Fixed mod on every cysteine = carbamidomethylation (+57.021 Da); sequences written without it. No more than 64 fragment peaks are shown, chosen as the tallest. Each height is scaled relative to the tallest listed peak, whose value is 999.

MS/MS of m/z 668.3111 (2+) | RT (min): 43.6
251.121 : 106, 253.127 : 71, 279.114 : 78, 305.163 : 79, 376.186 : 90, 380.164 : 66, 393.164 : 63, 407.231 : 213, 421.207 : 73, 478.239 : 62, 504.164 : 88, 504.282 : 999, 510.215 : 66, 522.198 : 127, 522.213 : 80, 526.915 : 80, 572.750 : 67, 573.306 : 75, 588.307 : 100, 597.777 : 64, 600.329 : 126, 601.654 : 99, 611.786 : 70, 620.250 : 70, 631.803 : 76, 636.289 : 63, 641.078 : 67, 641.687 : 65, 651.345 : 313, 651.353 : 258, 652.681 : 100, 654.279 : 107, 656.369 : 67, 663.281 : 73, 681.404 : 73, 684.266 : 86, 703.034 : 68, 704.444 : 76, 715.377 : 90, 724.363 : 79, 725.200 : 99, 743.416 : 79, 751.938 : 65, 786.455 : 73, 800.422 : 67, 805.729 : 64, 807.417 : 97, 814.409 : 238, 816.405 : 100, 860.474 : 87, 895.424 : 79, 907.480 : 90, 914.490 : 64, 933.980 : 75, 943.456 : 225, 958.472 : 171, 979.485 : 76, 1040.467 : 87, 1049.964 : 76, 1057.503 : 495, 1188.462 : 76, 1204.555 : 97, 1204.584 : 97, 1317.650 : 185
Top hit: MFNEYFPPYK (confidence 99%)
Modified residues: none | Calculated monoisotopic mass: 1334.6005 Da | Mass error: +5.3 ppm | Explained intensity: 40% | Bonds covered: 7 of 9 | From protein: Periplasmic beta-glucosidase (bglX, A0A3M7L6Z4) | Residues: 240-249 | Taxon: Chryseobacterium nematophagum | Precursor neutral mass: 1334.608 Da | Order taken from the database: P8-K10
Labelled peaks: y3 (407.231), y4 (504.282), y5 (651.353), y6 (814.409), y7 (943.456), y8 (1057.503), y9 (1204.555), b2 (279.114), b3 (393.164), b4 (522.198), y8-NH3 (1040.467), a2 (251.121)

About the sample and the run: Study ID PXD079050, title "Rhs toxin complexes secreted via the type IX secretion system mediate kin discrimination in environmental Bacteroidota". organism=Chryseobacterium nematophagum. The study asks how Rhs toxin complexes (RtnA, RtnB, RtnC) of Chryseobacterium nematophagum are secreted and whether secretion depends on the type IX secretion system. Culture supernatant proteins (secretomes) from wild type and a T9SS mutant were compared by label-free proteomics, three replicates each. Conditions of this sample: material: culture supernatant (secreted proteins); time: overnight culture; extract: TCA precipitation. The protease here was trypsin. Instrument = timsTOF HT.